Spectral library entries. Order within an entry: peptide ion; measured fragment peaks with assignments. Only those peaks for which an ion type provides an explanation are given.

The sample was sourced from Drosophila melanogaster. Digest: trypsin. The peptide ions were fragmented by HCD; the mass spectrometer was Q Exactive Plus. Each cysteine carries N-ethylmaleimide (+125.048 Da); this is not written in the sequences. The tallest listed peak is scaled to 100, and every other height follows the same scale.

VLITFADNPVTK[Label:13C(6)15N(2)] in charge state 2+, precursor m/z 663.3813
120.081; 16 "immonium F"
155.127; 7 "y1"
185.165; 60 "a2"
187.144; 11 "internal IT-CO"
213.160; 100 "b2"
215.139; 18 "internal IT"
326.244; 10 "b3"
427.292; 7 "b4"
452.296; 14 "y4"
566.339; 15 "y5"
681.366; 15 "y6"
752.403; 34 "y7"
899.472; 48 "y8"
1000.519; 75 "y9"
1113.604; 38 "y10"
Match probability: 99%